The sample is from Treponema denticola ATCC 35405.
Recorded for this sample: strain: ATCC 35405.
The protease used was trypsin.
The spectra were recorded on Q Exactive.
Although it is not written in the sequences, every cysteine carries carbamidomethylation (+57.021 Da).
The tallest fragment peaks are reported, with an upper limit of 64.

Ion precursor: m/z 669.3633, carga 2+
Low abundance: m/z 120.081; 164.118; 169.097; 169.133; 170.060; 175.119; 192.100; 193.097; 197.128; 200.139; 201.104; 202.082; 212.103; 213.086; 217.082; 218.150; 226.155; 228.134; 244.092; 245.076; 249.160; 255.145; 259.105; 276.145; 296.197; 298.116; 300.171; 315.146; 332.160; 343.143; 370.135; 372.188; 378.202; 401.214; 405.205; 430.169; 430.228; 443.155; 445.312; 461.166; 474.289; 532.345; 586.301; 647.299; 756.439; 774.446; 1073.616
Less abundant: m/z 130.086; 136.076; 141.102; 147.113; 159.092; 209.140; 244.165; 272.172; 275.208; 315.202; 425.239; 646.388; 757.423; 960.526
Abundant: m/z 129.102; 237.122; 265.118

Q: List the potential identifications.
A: TYIWQNSGLKK [99%]

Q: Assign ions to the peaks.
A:
a_2: 237.12
b_2: 265.12
y_1-18: 129.10
y_1: 147.11
Y immonium: 136.08
y_8: 960.53
W immonium: 159.09
y_1-17: 130.09
y_6: 646.39
y_7-17: 757.42
y_2: 275.21
y_7: 774.45
int. NSG: 259.11
int. WQ: 315.15
y_9: 1073.62
y_5: 532.35
y_4: 445.31
int. IW: 300.17
int. NSGL: 372.19
b_3: 378.20
int. NS: 202.08
y_7-18: 756.44